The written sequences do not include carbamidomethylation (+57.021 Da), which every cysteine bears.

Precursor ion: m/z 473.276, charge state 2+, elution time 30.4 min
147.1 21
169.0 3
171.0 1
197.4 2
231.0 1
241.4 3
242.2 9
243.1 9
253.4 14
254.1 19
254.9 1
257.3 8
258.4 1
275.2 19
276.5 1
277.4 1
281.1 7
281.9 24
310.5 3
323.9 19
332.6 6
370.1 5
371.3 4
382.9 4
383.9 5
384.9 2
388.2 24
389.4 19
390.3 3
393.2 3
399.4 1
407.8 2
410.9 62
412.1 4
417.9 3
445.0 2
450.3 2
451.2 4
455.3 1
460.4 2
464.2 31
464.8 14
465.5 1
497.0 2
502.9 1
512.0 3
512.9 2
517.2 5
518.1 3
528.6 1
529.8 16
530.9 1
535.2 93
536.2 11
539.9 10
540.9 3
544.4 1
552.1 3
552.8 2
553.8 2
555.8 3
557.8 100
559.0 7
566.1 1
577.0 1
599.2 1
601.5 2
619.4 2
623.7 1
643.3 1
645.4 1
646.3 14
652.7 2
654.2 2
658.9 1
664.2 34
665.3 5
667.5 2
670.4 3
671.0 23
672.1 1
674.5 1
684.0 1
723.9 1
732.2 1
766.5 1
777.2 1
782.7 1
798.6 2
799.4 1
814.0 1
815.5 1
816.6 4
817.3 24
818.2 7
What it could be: {"(-17.03)-QGIEFLKK": "99%"}
Formula: C45H72N10O12
Matched intensity: 67%
Bond coverage: 6 of 7
Source protein: 1,4-alpha-glucan branching enzyme GlgB (glgB, A0A2T5IN37)
Residues: 338-345
Stretches of unproven order: Q1-G2
What each peak is: y1 = 147.1; y2 = 275.2; y3 = 388.2; y4 = 535.2; y5 = 664.2; y5(2+) = 332.6; b2 = 169.0; b3 = 281.9; b4 = 410.9; b5 = 557.8; b6 = 671.0; y3-H2O = 370.1; y7-NH3 = 817.3; b5-H2O = 539.9; a3 = 254.1; p-H2O(2+) = 464.2; y4 13C = 536.2; b5 13C = 559.0; y5 13C = 665.3; b6 13C = 672.1; y7-NH3 13C = 818.2

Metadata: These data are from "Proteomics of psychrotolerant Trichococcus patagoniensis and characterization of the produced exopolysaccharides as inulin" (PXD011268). Species sampled: Trichococcus patagoniensis. Proteins were subjected to digestion with trypsin. Acquisition details: instrument LTQ Orbitrap, fragmentation CID. Fragment masses are of low resolution, good to about 0.5 m/z.